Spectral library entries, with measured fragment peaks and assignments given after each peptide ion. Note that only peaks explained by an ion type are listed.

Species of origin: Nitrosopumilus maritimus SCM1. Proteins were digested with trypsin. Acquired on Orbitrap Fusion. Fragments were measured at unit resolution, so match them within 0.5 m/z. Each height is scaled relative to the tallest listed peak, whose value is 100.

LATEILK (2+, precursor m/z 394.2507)
BEGIN PEAKS
(129.15, 30) (y1-H2O)
(147.13, 40) (y1)
(157.15, 65) (a2)
(185.15, 30) (b2)
(242.23, 8) (y2-H2O)
(258.16, 13) (a3)
(260.21, 44) (y2)
(286.22, 18) (b3)
(302.16, 27) (y5++)
(373.34, 22) (y3)
(387.26, 8) (a4)
(397.24, 14) (b4-H2O)
(415.28, 24) (b4)
(416.23, 5) (b4 iso1)
(500.32, 6) (a5)
(502.39, 15) (y4)
(510.35, 9) (b5-H2O)
(528.31, 6) (b5)
(603.45, 64) (y5)
(604.39, 22) (y5 iso1)
(613.43, 5) (a6)
(656.50, 25) (y6-H2O)
(674.47, 100) (y6)
(675.44, 41) (y6 iso1)
END PEAKS
Confidence: secure, 99%

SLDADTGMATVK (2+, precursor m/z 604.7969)
BEGIN PEAKS
(129.10, 4) (y1-H2O)
(147.15, 5) (y1)
(173.13, 100) (a2)
(201.14, 29) (b2)
(229.12, 6) (y2-NH3)
(246.19, 7) (y2)
(316.18, 22) (b3)
(347.27, 8) (y3)
(387.21, 3) (b4)
(418.34, 7) (y4)
(549.31, 4) (y5)
(588.33, 3) (y6-H2O)
(707.42, 16) (y7)
(763.35, 3) (a8)
(804.39, 3) (y8-H2O)
(822.48, 23) (y8)
(823.46, 6) (y8 iso1)
(844.38, 3) (b9-H2O)
(893.49, 19) (y9)
(894.51, 9) (y9 iso1)
(990.50, 6) (y10-H2O)
(1008.52, 59) (y10)
(1009.49, 30) (y10 iso1)
END PEAKS
Confidence: secure, 99%